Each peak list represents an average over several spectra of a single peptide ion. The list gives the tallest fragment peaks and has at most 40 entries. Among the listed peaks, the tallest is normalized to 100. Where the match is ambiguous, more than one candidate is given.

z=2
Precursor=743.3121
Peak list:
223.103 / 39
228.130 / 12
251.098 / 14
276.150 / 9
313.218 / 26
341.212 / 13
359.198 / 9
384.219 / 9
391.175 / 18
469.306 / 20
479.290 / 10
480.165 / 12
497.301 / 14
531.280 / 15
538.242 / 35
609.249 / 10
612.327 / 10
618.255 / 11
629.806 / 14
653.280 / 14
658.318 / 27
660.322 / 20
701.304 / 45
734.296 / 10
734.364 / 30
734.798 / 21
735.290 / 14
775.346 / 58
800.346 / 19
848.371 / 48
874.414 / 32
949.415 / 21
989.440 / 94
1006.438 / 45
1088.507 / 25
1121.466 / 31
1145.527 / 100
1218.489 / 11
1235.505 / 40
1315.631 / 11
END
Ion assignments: {"y6": 848.371, "y8": 1006.438, "y5": 701.304, "y10": 1235.505, "a2": 223.103, "y4": 538.242, "y9": 1121.466, "y7": 949.415, "y3": 391.175, "b2": 251.098, "b4": 480.165, "y10-NH3": 1218.489, "y10^2+": 618.255, "p-H2O^2+": 734.296, "y10-H2O^2+": 609.249, "y2": 276.150}
Proposed sequence: SYNDGTFYFDEK, 99%
Modifications: none
Elemental formula: C68H88N14O24
Residues the ladder does not order: S1-Y2, E11-K12

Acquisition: The sample comes from Zea mays. Fragmentation type: CID.